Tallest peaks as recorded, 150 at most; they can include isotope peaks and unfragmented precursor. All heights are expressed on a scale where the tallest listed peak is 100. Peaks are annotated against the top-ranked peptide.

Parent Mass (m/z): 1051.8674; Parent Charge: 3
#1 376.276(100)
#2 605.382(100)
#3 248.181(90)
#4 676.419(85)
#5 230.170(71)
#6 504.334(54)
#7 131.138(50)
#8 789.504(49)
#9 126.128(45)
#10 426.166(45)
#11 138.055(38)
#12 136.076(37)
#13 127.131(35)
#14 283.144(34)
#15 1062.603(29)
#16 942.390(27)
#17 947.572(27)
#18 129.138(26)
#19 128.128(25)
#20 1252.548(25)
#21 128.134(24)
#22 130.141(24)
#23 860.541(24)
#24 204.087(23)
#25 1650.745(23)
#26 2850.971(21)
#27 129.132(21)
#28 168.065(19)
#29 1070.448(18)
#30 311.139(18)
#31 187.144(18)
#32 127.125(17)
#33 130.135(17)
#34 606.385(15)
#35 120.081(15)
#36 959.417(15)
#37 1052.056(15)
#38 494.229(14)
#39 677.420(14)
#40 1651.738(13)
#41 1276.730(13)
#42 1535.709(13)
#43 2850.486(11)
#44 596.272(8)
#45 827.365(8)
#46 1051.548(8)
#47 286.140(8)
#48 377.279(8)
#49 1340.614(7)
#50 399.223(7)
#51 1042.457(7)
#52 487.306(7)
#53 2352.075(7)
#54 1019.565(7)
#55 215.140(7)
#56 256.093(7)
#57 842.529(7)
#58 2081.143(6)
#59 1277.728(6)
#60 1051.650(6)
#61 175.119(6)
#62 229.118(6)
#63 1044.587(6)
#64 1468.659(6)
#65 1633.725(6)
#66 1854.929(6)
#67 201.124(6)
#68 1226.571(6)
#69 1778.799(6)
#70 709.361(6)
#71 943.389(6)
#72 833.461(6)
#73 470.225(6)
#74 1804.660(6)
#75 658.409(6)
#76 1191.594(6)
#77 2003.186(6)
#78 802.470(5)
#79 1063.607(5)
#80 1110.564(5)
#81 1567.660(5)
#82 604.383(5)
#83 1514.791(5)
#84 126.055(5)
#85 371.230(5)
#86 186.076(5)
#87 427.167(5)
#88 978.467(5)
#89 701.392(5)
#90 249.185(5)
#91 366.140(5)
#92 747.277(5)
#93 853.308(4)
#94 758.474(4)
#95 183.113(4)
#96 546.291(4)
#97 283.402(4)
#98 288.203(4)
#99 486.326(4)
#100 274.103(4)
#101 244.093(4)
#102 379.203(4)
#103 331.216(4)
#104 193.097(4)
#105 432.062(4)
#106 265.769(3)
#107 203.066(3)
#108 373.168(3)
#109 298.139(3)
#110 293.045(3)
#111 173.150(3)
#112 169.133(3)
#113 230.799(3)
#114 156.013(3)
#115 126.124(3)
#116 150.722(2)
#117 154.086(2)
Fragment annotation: 120.081 -> imm(F) | 126.124 -> tag reporter | 126.128 -> tag reporter | 127.125 -> tag reporter | 127.131 -> tag reporter | 128.128 -> tag reporter | 128.134 -> tag reporter | 129.132 -> tag reporter | 129.138 -> tag reporter | 130.135 -> tag reporter | 130.141 -> tag reporter | 131.138 -> tag reporter | 136.076 -> imm(Y) | 183.113 -> int. VT-H2O | 187.144 -> int. TI-CO | 201.124 -> int. VT | 203.066 -> int. DS | 215.140 -> int. TI | 229.118 -> int. DL | 230.170 -> whole tag | 244.093 -> int. DQ | 256.093 -> int. DSA-H2O | 274.103 -> int. DSA | 283.144 -> a2+ | 286.140 -> int. DLG | 311.139 -> b2+ | 376.276 -> y1+ | 377.279 -> y1+ M+1 | 399.223 -> int. DLGL | 426.166 -> b3+ | 427.167 -> b3+ M+1 | 486.326 -> y2-H2O+ | 487.306 -> y2-NH3+ | 504.334 -> y2+ | 596.272 -> b5+ | 605.382 -> y3+ | 606.385 -> y3+ M+1 | 658.409 -> y4-H2O+ | 676.419 -> y4+ | 677.420 -> y4+ M+1 | 709.361 -> b6+ | 789.504 -> y5+ | 842.529 -> y6-H2O+ | 860.541 -> y6+ | 947.572 -> y7+ | 1044.587 -> y8-H2O+ | 1062.603 -> y8+ | 1063.607 -> y8+ M+1 | 1276.730 -> y10+ | 1277.728 -> y10+ M+1 | 1535.709 -> b13+ | 1633.725 -> b14-NH3+ | 1650.745 -> b14+ | 1651.738 -> b14+ M+1 | 1778.799 -> b15+
ID: YFDLGLPNRDQTDDQVTIDSALATQK[+229.1629]
Confidence: 0.99
Theoretical neutral mass: 3152.5829 Da; Error: -0.8 ppm; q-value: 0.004; Protein's organism: Homo sapiens; Neutral mass: 3152.580 Da

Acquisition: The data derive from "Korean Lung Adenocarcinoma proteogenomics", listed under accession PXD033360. Biological source: Homo sapiens. The sample: material: lung tissue; clinical group: never-smoker lung adenocarcinoma without EGFR or ALK alteration; extract: tryptic peptides, high-pH reversed-phase fraction, global proteome; fraction: 4. enzyme=trypsin. Instrument: Q Exactive, HCD.